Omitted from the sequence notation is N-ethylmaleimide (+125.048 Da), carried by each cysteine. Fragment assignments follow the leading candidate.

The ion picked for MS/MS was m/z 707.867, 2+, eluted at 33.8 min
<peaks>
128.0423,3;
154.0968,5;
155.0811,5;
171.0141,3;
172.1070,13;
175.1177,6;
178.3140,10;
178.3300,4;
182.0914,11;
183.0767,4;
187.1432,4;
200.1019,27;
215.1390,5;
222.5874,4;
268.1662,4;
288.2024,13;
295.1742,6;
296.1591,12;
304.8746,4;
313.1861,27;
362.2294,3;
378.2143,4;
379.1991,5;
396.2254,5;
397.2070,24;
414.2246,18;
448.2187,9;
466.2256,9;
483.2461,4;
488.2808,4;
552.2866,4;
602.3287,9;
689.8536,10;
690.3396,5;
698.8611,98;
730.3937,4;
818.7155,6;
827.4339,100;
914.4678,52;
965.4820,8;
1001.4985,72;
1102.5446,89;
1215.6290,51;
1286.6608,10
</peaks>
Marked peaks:
| m/z | ion |
|---|---|
| 175.1177 | y1+ +R |
| 288.2024 | y2+ +L |
| 488.2808 | y4+ +AE |
| 602.3287 | y5+ +N |
| 827.4339 | y7+ +PQ |
| 414.2246 | y7++ |
| 914.4678 | y8+ +S |
| 1001.4985 | y9+ +S |
| 1102.5446 | y10+ +T |
| 1215.6290 | y11+ +L |
| 1286.6608 | y12+ +A |
| 200.1019 | b2+ +QA |
| 313.1861 | b3+ +L |
| 182.0914 | b2-H2O+ |
| 183.0767 | b2-NH3+ |
| 295.1742 | b3-H2O+ |
| 296.1591 | b3-NH3+ |
| 396.2254 | b4-H2O+ |
| 397.2070 | b4-NH3+ |
| 172.1070 | a2+ |
| 698.8611 | precursor-H2O++ |
| 187.1432 | int LT-CO |
| 215.1390 | int LT |
Potential peptides:
1. QALTSSPQNAELR [99%]
Molecular formula: C58H99N19O22; Calculated mass: 1413.7212 Da; Bond coverage: 10 of 12; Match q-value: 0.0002; Precursor neutral mass: 1413.719 Da

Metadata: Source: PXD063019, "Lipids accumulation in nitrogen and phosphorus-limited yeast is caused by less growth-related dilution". Species in the dataset: Yarrowia lipolytica and Rhodotorula toruloides. The sample: strain: IFO0880; material: cells; method: label-free data-dependent acquisition, Orbitrap Fusion Lumos. Digestion protease: trypsin. The method of fragmentation was HCD.